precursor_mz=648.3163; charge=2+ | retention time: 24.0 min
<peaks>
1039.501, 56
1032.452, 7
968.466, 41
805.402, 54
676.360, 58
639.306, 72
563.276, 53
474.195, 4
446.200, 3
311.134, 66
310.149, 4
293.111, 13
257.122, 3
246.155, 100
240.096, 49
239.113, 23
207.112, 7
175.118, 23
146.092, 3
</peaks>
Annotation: {"y1": 175.118, "y2": 246.155, "y5": 563.276, "y6": 676.360, "y7": 805.402, "y8": 968.466, "y9": 1039.501, "b2": 257.122, "b2-18": 239.113, "b2-17": 240.096, "b3-18": 310.149, "b3-17": 311.134, "b4-17": 474.195, "b9-18": 1032.452, "precursor-18^2+": 639.306, "internal-YE": 293.111}
Proposed peptides:
- QQAYEITTDAR (firm)
Molecular formula: C54H86N16O21
Calculated mass: 1294.6153 Da
Mass error: +2.1 ppm
Bond coverage: 7 of 10
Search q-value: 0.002
Residues the ladder does not order: T7-D9

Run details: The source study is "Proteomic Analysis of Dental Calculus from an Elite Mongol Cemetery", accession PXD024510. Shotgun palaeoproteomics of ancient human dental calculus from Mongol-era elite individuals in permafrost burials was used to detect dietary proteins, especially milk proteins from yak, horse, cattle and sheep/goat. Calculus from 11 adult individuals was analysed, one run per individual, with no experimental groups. Conditions of this sample: organism: Homo sapiens; material: dental calculus (archaeological); extract: SP3 protein extraction, trypsin digest. The protease here was trypsin.